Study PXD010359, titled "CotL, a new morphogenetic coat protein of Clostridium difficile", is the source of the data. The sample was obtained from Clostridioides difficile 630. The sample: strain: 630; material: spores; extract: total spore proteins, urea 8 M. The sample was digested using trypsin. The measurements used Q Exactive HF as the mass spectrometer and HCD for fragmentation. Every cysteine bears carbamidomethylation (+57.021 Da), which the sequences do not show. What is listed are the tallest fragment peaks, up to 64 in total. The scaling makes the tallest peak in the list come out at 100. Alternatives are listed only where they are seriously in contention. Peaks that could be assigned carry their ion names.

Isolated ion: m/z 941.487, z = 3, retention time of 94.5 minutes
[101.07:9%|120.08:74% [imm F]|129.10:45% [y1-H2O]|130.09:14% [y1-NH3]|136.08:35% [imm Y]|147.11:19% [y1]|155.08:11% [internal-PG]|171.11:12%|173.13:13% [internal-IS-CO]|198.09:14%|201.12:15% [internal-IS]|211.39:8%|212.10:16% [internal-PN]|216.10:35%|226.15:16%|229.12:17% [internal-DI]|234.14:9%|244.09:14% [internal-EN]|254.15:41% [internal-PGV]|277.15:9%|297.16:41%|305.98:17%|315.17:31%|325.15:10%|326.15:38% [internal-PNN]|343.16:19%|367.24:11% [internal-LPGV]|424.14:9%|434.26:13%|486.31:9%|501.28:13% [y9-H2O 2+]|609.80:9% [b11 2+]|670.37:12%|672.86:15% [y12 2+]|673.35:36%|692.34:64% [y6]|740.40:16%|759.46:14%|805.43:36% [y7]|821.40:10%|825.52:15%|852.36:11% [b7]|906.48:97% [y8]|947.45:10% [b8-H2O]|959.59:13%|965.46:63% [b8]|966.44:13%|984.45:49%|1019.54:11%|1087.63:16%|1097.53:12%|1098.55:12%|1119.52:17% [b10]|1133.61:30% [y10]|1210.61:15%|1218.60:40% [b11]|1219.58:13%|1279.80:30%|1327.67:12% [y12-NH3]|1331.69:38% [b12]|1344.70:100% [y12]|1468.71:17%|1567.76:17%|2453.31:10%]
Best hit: TKENTDYLPGVLFPNNITISTDIEK - fairly confident
PTMs: none
Intensity explained: 61%
Bond coverage: 11 of 24
Protein: Glycerol-3-phosphate dehydrogenase [NAD(P)+] (gpsA, Q182W5)
Residues: 47-71
Likely interfering peptide: NTVVEELLYEEESLSK (2+, m/z 941.47): b2 216.10, y2 234.14, b3 315.17, y4 434.26, y8 984.45, y9 1097.53, y12 1468.71